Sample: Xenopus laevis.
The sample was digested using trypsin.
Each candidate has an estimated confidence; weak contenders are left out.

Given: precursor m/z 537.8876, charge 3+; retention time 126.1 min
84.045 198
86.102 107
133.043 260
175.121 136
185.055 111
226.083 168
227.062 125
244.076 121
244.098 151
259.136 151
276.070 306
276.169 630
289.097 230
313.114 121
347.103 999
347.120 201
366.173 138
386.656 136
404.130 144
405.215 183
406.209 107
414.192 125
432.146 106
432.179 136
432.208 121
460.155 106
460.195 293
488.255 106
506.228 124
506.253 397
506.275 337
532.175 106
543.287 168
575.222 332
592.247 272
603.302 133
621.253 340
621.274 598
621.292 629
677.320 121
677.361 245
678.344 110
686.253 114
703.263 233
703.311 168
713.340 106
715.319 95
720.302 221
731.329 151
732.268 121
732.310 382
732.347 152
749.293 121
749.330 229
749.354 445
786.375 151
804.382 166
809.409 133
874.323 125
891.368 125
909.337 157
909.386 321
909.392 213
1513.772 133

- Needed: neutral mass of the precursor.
  It comes to 1610.641 Da, via (m/z − 1.00728) × 3.

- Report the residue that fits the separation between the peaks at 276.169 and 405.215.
  The residue matching the gap of 129.046 is glutamate (E), residue mass 129.043.

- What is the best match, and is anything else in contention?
  C[Carbamidomethyl]DAIDQC[Carbamidomethyl]QDTETR
Reliability: almost certain
Alternatives: none close

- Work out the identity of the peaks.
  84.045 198 Imm-E-H2O
86.102 107 ?
133.043 260 a1
175.121 136 y1
185.055 111 ?
226.083 168 ?
227.062 125 ?
244.076 121 ?
244.098 151 internal DQ
259.136 151 y2-NH3
276.070 306 b2
276.169 630 y2
289.097 230 internal QC[Carbamidomethyl]
313.114 121 ?
347.103 999 b3
347.120 201 ?
366.173 138 y6-H2O++
386.656 136 ?
404.130 144 internal DQC[Carbamidomethyl]
405.215 183 y3
406.209 107 ?
414.192 125 ?
432.146 106 ?
432.179 136 ?
432.208 121 ?
460.155 106 ?
460.195 293 b4
488.255 106 y4-H2O
506.228 124 ?
506.253 397 y4
506.275 337 ?
532.175 106 ?
543.287 168 ?
575.222 332 b5
592.247 272 ?
603.302 133 ?
621.253 340 ?
621.274 598 ?
621.292 629 y5
677.320 121 ?
677.361 245 ?
678.344 110 ?
686.253 114 b6-NH3
703.263 233 b6
703.311 168 ?
713.340 106 ?
715.319 95 ?
720.302 221 ?
731.329 151 y6-H2O
732.268 121 ?
732.310 382 y6-NH3
732.347 152 ?
749.293 121 ?
749.330 229 ?
749.354 445 y6
786.375 151 ?
804.382 166 ?
809.409 133 ?
874.323 125 ?
891.368 125 y7-H2O
909.337 157 ?
909.386 321 y7
909.392 213 ?
1513.772 133 ?

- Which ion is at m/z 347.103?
  The ion observed at m/z 347.103 is b3. It represents the first 3 residues (CDA), charge 1+.

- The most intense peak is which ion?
  m/z 347.103 corresponds to b3, i.e. the first 3 residues (CDA), charge 1+.

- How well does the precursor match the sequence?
  The deviation from the calculated m/z of 537.8840 is +6.7 ppm.

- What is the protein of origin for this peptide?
  Fibronectin (fn1, Q91740), residues 556 to 568 (shared; other genes: 3).